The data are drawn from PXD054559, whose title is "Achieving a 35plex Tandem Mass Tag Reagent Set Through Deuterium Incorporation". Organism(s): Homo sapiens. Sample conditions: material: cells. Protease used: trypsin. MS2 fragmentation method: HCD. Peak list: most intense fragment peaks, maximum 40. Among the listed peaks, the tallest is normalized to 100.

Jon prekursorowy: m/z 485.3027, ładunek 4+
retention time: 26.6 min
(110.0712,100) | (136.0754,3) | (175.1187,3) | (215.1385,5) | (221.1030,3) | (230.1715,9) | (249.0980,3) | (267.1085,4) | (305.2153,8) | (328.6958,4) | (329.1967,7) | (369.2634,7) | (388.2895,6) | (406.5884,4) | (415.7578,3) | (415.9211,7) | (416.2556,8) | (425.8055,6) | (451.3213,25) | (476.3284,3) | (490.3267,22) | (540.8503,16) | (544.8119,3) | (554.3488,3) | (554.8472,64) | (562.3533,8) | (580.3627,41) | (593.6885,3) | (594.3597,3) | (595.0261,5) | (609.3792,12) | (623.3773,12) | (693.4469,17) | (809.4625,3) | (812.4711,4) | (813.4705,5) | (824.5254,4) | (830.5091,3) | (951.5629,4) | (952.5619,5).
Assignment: (tmtpro)-K(tmtpro)LEEHLEK(tmtpro), 0.99
PTMs: a TMTpro tag on the N-terminus, a TMTpro tag on K1 and a TMTpro tag on K8
Chemical formula: C69[13C]21H151N15[15N]6O24
Calculated monoisotopic mass: 1937.1767 Da
Precursor error: +2.5 ppm
Explained intensity: 75%
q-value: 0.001
Protein match: Protein Hook homolog 3 (HOOK3, Q86VS8)
Residues: 547-554
Order not fixed by the main ion series: none
Fragment assignments:
(110.0712,100) immonium H | (136.0754,3) ? | (175.1187,3) ? | (215.1385,5) ? | (221.1030,3) ? | (230.1715,9) ? | (249.0980,3) internal EH-H2O | (267.1085,4) internal EH | (305.2153,8) intact tag | (328.6958,4) ? | (329.1967,7) ? | (369.2634,7) b1++ | (388.2895,6) ? | (406.5884,4) ? | (415.7578,3) y4++ | (415.9211,7) b5+++ | (416.2556,8) b5+++ 13C | (425.8055,6) b2++ | (451.3213,25) y1 | (476.3284,3) ? | (490.3267,22) b3++ | (540.8503,16) ? | (544.8119,3) ? | (554.3488,3) ? | (554.8472,64) b4++ | (562.3533,8) y2-H2O | (580.3627,41) y2 | (593.6885,3) ? | (594.3597,3) ? | (595.0261,5) ? | (609.3792,12) ? | (623.3773,12) b5++ | (693.4469,17) y3 | (809.4625,3) ? | (812.4711,4) ? | (813.4705,5) ? | (824.5254,4) ? | (830.5091,3) y4 | (951.5629,4) ? | (952.5619,5) ?.